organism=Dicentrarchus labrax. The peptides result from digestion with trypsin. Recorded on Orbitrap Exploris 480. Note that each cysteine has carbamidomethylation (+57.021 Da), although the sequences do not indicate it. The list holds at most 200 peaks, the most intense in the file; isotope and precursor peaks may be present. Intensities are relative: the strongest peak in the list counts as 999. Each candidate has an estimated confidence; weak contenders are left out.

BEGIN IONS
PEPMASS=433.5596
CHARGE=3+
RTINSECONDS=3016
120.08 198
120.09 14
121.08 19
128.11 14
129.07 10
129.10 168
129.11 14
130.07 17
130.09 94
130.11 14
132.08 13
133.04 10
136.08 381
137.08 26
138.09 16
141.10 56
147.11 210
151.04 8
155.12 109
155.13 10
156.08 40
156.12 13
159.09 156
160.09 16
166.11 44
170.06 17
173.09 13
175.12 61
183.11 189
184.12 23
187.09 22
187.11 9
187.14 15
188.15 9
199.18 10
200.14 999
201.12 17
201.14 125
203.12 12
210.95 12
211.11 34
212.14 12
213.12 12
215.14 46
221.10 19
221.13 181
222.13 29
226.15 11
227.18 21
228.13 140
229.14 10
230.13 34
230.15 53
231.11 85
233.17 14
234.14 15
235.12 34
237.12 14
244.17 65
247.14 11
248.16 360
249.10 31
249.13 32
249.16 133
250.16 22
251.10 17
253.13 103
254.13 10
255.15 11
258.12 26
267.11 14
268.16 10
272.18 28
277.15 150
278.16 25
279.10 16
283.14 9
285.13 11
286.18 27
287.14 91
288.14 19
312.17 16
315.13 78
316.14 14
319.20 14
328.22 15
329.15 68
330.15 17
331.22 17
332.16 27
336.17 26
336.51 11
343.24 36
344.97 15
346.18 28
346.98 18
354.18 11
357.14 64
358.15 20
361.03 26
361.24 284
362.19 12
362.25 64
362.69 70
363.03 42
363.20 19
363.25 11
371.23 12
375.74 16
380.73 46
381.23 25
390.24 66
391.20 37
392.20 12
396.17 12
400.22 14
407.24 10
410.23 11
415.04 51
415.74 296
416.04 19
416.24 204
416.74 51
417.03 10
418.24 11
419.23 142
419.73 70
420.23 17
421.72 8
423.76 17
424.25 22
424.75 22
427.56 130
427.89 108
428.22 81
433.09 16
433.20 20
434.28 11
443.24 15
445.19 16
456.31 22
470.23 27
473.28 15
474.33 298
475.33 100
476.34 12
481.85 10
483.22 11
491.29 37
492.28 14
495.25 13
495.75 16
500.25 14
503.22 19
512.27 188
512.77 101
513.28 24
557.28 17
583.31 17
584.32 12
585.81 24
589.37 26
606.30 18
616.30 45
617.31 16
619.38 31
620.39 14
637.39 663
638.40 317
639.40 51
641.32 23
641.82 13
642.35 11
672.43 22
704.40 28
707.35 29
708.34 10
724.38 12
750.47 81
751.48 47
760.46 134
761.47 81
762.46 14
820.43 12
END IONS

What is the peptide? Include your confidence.
1) QFWLTYERR 0.99

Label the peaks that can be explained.
175.12 → y1
331.22 → y2
166.11 → y2++
312.17 → y4++
724.38 → y5
362.69 → y5++
419.23 → y6++
512.27 → y7++
585.81 → y8++
443.24 → y3-NH3
606.30 → y4-NH3
707.35 → y5-NH3
354.18 → y5-NH3++
820.43 → y6-NH3
410.23 → y6-H2O++
258.12 → b2-H2O
445.19 → b3-NH3
557.28 → b4-H2O
427.56 → p-H2O+++
120.08 → imm. F
129.11 → imm. R
136.08 → imm. Y
159.09 → imm. W
121.08 → imm. F iso1
137.08 → imm. Y iso1
160.09 → imm. W iso1
419.73 → y6++ iso1
427.89 → p-H2O+++ iso1
428.22 → p-H2O+++ iso2
512.77 → y7++ iso1
513.28 → y7++ iso2
708.34 → y5-NH3 iso1

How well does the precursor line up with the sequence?
The m/z should be 433.5595 in theory, so the error is +0.2 ppm.